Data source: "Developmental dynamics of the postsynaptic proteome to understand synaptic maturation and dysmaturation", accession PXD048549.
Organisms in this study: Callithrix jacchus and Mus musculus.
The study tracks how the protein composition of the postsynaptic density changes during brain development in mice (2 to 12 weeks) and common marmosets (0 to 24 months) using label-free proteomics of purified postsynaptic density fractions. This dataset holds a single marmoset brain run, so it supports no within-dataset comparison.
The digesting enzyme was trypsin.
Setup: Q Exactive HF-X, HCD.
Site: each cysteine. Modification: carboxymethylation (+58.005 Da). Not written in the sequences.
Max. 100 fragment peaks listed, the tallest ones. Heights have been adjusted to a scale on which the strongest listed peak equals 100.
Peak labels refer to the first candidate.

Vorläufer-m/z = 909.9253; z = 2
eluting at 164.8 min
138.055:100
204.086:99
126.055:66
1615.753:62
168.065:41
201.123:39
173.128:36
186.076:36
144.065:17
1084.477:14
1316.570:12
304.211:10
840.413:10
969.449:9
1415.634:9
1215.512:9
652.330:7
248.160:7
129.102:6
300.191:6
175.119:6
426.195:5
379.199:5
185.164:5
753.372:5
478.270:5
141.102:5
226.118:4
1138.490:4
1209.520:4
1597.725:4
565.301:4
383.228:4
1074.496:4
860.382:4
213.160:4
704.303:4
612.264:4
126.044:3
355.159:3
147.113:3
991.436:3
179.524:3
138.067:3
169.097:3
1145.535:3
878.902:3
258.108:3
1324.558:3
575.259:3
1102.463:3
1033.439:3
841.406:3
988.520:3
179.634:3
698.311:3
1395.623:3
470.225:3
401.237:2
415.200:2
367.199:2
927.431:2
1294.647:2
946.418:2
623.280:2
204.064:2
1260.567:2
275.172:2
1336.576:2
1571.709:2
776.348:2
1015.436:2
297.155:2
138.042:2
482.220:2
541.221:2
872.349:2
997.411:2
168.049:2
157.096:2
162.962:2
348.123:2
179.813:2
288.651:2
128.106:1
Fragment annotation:
HexNAc fragment 138.055
HexNAc 204.086
Y0 1615.753
HexNAc-2H2O 168.065
b2 201.123
a2 173.128
HexNAc-H2O 186.076
HexNAc fragment 144.065
y10 1084.477
y12 1316.570
y8 840.413
y9 969.449
y13 1415.634
y11 1215.512
y6 652.330
y2 248.160
y1-H2O 129.102
b3 300.191
y3 379.199
y7 753.372
y4 478.270
b11 1138.490
y5 565.301
b4-H2O 383.228
y1 147.113
b10-H2O 1033.439
b4 401.237
b9-H2O 946.418
b7 776.348
int. TMD 348.123
Plausible peptides:
1. TVVTMDESTSSVMTK and O-linked sugar of composition HexNAc1 (+203.079 Da), position not fixed by the fragments 0.90